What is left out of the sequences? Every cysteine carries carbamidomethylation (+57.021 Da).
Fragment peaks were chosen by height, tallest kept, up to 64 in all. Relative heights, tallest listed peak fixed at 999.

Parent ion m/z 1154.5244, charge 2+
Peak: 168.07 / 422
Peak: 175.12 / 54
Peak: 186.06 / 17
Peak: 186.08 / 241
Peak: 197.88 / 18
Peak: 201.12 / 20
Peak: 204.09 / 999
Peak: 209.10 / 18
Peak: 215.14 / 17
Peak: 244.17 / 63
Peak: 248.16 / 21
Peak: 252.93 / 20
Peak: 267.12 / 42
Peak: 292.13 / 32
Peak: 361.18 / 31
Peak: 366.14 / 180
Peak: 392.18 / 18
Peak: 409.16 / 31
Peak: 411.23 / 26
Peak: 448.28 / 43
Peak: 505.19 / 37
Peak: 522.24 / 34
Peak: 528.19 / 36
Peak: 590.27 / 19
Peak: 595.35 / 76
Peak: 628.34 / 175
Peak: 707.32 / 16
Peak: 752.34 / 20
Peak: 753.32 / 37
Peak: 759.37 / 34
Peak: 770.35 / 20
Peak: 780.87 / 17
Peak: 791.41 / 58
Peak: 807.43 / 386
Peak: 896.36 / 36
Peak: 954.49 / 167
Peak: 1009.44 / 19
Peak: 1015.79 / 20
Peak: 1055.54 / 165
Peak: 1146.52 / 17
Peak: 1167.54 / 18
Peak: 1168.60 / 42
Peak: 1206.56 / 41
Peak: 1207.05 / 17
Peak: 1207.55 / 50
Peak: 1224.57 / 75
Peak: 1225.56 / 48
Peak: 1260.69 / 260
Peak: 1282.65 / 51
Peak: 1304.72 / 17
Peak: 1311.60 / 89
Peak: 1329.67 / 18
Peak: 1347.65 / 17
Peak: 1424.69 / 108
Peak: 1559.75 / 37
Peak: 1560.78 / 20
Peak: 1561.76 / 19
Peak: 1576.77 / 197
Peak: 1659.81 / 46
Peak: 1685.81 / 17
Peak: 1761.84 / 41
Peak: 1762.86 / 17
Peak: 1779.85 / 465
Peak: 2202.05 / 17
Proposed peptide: YMN(HexNAc2Hex2)LTFPDFTVTK selected as M+1 (confidence 90%)
Chemical formula: C102H155N17O41S
Theoretical neutral mass: 2306.0287 Da
Intensity explained: 69%
Protein: Beta-hexosaminidase (NEMVEDRAFT_v1g237718, A7RET7)
Residues: 90-102
Order taken from the database: Y1-M2, P7-D8, T10-V11, T12-K13
Explained peaks:
Peak: 168.07 / 422 (HexNAc-2H2O oxonium)
Peak: 175.12 / 54 (none)
Peak: 186.06 / 17 (none)
Peak: 186.08 / 241 (HexNAc-H2O oxonium)
Peak: 197.88 / 18 (none)
Peak: 201.12 / 20 (internal TV)
Peak: 204.09 / 999 (HexNAc oxonium)
Peak: 209.10 / 18 (none)
Peak: 215.14 / 17 (internal LT)
Peak: 244.17 / 63 (none)
Peak: 248.16 / 21 (y2)
Peak: 252.93 / 20 (none)
Peak: 267.12 / 42 (a2)
Peak: 292.13 / 32 (none)
Peak: 361.18 / 31 (none)
Peak: 366.14 / 180 (HexHexNAc oxonium)
Peak: 392.18 / 18 (none)
Peak: 409.16 / 31 (b3)
Peak: 411.23 / 26 (none)
Peak: 448.28 / 43 (y4)
Peak: 505.19 / 37 (none)
Peak: 522.24 / 34 (b4)
Peak: 528.19 / 36 (Hex2HexNAc oxonium)
Peak: 590.27 / 19 (none)
Peak: 595.35 / 76 (y5)
Peak: 628.34 / 175 (none)
Peak: 707.32 / 16 (none)
Peak: 752.34 / 20 (b6-H2O)
Peak: 753.32 / 37 (b6-NH3)
Peak: 759.37 / 34 (none)
Peak: 770.35 / 20 (b6)
Peak: 780.87 / 17 (none)
Peak: 791.41 / 58 (none)
Peak: 807.43 / 386 (y7)
Peak: 896.36 / 36 (none)
Peak: 954.49 / 167 (y8)
Peak: 1009.44 / 19 (none)
Peak: 1015.79 / 20 (none)
Peak: 1055.54 / 165 (y9)
Peak: 1146.52 / 17 (none)
Peak: 1167.54 / 18 (none)
Peak: 1168.60 / 42 (none)
Peak: 1206.56 / 41 (none)
Peak: 1207.05 / 17 (none)
Peak: 1207.55 / 50 (none)
Peak: 1224.57 / 75 (none)
Peak: 1225.56 / 48 (none)
Peak: 1260.69 / 260 (none)
Peak: 1282.65 / 51 (y11)
Peak: 1304.72 / 17 (none)
Peak: 1311.60 / 89 (b11-H2O)
Peak: 1329.67 / 18 (none)
Peak: 1347.65 / 17 (none)
Peak: 1424.69 / 108 (none)
Peak: 1559.75 / 37 (none)
Peak: 1560.78 / 20 (none)
Peak: 1561.76 / 19 (none)
Peak: 1576.77 / 197 (Y0)
Peak: 1659.81 / 46 (none)
Peak: 1685.81 / 17 (none)
Peak: 1761.84 / 41 (none)
Peak: 1762.86 / 17 (none)
Peak: 1779.85 / 465 (Y1)
Peak: 2202.05 / 17 (none)

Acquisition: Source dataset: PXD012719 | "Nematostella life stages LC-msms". Species sampled: Nematostella vectensis. The peptides result from digestion with trypsin. For these measurements the instrument was Q Exactive and fragmentation was done by HCD.